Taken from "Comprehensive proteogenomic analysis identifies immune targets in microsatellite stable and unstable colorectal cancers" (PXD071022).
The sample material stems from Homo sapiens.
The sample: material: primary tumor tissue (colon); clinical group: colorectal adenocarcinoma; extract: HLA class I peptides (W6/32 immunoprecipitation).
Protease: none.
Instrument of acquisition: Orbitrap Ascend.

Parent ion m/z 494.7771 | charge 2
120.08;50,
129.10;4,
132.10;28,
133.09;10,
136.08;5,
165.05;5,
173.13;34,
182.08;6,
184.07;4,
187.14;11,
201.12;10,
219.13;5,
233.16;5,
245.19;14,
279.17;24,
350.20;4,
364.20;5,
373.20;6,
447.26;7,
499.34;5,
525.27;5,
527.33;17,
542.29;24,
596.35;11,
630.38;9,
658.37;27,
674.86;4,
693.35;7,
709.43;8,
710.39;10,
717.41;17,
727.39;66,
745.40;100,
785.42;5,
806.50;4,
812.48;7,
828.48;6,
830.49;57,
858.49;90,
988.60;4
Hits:
  SLINNPAFI - 99%
Elemental formula: C46H73N11O13
Calculated monoisotopic mass: 987.5389 Da
Intensity explained: 27%
Bonds covered: 4 of 8
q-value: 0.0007
From protein: Small glutamine-rich tetratricopeptide repeat-containing protein beta (SGTB, Q96EQ0)
Residues: 217-225
Measured neutral mass: 987.540 Da
Order taken from the database: S1-L2, I3-N5, P6-A7
Peak identities: [(132.10, "y1"), (279.17, "y2"), (447.26, "y4"), (201.12, "b2"), (542.29, "b5"), (710.39, "b7"), (525.27, "b5-NH3"), (173.13, "a2"), (120.08, "imm F")]